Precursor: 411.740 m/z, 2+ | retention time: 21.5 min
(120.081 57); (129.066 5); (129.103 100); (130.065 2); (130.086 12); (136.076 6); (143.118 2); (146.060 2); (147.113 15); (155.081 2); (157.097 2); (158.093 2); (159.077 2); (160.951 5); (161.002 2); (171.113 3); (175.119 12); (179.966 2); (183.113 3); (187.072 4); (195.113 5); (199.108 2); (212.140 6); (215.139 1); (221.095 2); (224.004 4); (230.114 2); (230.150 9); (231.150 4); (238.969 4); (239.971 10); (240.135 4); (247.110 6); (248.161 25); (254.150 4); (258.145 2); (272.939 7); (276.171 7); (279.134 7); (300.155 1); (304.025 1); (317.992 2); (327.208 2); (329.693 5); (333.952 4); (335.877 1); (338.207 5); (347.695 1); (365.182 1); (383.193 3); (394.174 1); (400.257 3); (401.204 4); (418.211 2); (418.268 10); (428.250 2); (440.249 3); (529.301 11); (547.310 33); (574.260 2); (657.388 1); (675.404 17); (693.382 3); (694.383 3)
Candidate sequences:
1. FKEGITK (high)
Modified residues: none
Molecular formula: C38H63N9O11
Intensity explained: 71%
Peak annotations: 129.103 = y1-18 | 120.081 = Imm-F | 547.310 = y5 | 248.161 = y2 | 675.404 = y6 | 147.113 = y1 | 130.086 = y1-17 | 529.301 = y5-18 | 418.268 = y4 | 230.150 = y2-18 | 276.171 = b2 | 338.207 = y6^2 | 329.693 = y6-17^2 | 240.135 = internal KE-18 | 187.072 = internal EG | 401.204 = internal EGIT | 400.257 = y4-18 | 171.113 = internal GI | 159.077 = internal EG-28 | 143.118 = internal GI-28 | 428.250 = internal KEGI | 258.145 = internal KE | 300.155 = internal EGI | 215.139 = internal IT | 657.388 = y6-18

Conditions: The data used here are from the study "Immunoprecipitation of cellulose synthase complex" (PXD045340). Sample: Arabidopsis thaliana. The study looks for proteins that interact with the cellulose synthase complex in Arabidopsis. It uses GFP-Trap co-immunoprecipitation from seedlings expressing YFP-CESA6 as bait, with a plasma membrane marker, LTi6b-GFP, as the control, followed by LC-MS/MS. Experimental condition: material: seedlings; genotype: expressing LTi6b-GFP; treatment: control bait LTi6b-GFP; time: 10 days old; extract: GFP-Trap immunoprecipitation, on-bead trypsin digest. Proteins were subjected to digestion with trypsin. Data were collected with HCD fragmentation on Q Exactive.